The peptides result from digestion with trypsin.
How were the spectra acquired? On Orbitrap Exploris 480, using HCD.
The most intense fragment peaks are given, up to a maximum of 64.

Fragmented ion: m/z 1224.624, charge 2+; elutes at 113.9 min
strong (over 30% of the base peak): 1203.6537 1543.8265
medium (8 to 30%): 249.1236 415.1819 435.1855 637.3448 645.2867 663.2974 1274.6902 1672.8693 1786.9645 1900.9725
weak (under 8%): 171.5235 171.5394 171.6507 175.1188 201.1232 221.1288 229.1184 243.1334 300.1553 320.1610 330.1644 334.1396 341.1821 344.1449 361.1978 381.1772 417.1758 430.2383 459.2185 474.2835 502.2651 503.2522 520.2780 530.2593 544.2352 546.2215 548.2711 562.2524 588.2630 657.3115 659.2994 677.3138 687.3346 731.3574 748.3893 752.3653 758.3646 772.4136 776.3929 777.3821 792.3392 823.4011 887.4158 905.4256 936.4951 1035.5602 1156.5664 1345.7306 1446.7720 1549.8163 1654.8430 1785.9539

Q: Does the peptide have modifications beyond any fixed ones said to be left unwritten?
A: The answer is no.

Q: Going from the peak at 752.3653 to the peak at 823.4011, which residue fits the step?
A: Taking the difference yields 71.0358, in agreement with alanine (A), residue mass 71.0371.

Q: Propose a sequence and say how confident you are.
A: TFADLDIEPTAAPAVIADYLWR - confident

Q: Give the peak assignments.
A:
- y14, 1543.8265
- y10, 1203.6537
- y15, 1672.8693
- b6, 663.2974
- y4, 637.3448
- y11, 1274.6902
- b4, 435.1855
- b6-H2O, 645.2867
- b2, 249.1236
- int. ADLD, 415.1819
- y17, 1900.9725
- y16 isotope, 1786.9645
- y7, 936.4951
- y16, 1785.9539
- y6, 823.4011
- a2, 221.1288
- b8, 905.4256
- b5-H2O, 530.2593
- b7-H2O, 758.3646
- b5, 548.2711
- b8-H2O, 887.4158
- y13, 1446.7720
- y15-H2O, 1654.8430
- y12, 1345.7306
- int. FAD, 334.1396
- int. DL, 229.1184
- y1, 175.1188
- int. DLD, 344.1449
- b3, 320.1610
- y2, 361.1978
- b4-H2O, 417.1758
- a5, 520.2780
- int. PTAA, 341.1821
- int. DL-CO, 201.1232
- int. IE, 243.1334
- y5, 752.3653
- int. ADL, 300.1553
- y14++, 772.4136
- y3, 474.2835
- y8, 1035.5602